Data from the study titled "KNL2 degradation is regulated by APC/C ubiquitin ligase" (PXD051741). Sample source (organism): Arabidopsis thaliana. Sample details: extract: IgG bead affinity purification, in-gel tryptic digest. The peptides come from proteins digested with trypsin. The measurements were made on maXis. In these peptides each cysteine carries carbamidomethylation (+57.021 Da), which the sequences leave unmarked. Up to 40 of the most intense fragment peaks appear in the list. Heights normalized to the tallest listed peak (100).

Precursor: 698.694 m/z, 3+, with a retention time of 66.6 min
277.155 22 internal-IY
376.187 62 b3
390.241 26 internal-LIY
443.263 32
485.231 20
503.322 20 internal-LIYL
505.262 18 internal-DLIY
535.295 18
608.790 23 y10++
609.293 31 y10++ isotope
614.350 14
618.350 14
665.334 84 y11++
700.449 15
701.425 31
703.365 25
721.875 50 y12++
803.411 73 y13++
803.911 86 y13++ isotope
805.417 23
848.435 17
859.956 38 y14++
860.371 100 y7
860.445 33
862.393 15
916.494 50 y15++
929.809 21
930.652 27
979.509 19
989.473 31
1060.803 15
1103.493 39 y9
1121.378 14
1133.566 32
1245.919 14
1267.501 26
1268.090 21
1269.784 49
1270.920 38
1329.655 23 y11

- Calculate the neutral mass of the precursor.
  Taking the proton mass 1.00728 off the m/z and then multiplying by 3 gives 2093.060 Da.

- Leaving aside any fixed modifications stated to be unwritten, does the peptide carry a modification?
  No modifications to list.

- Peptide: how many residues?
  17 residues long.

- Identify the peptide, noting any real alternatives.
  FDLIYLILDKPDEQTDR, 99%

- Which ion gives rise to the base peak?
  m/z 860.371 = y7; the last 7 residues (PDEQTDR), charge 1+.

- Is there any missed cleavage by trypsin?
  Zero missed sites.

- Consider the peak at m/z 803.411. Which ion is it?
  m/z 803.411 is y13++: the last 13 residues (YLILDKPDEQTDR), charge 2+.

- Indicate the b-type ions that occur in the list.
  b3.